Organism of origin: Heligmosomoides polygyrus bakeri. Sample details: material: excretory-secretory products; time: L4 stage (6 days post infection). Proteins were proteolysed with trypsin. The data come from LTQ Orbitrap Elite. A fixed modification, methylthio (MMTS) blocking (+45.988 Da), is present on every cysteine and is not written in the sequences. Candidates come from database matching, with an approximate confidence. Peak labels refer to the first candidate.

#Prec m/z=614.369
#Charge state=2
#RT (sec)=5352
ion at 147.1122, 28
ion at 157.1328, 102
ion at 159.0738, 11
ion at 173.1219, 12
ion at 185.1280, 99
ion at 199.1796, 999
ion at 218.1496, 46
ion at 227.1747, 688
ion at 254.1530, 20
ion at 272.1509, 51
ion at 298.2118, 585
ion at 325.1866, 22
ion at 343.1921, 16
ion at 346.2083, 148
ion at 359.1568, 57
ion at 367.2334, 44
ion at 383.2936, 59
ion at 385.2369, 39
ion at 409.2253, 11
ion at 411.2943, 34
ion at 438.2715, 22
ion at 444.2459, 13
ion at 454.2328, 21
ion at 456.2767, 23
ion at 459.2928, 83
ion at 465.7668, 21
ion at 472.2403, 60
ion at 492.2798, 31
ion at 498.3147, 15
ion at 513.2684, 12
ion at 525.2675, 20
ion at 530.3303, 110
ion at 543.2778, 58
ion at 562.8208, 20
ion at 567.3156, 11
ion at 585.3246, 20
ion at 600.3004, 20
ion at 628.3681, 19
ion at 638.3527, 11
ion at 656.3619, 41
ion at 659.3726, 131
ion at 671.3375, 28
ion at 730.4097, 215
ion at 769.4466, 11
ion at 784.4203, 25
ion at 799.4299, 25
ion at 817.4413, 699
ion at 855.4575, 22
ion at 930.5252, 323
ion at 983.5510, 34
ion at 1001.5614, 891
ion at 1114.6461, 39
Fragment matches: 147.11 [y1]; 157.13 [IA-CO internal]; 185.13 [IA internal]; 199.18 [a2]; 218.15 [y2]; 227.17 [b2]; 298.21 [b3]; 346.21 [y3]; 359.16 [SAEA internal]; 409.23 [y8++]; 411.29 [b4]; 459.29 [y4]; 465.77 [y9++]; 492.28 [y10-H2O++]; 530.33 [y5]; 659.37 [y6]; 730.41 [y7]; 769.45 [b8]; 799.43 [y8-H2O]; 817.44 [y8]; 930.53 [y9]; 983.55 [y10-H2O]; 1001.56 [y10]; 1114.65 [y11]
Match: LIALSAEAIQAK - 0.99
Monoisotopic mass: 1226.7234 Da; Intensity explained: 88%; Backbone bonds with an ion: 11 of 11; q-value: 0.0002; Organism: Heligmosomoides polygyrus; Neutral mass: 1226.723 Da; Specificity: one end was not made by the enzyme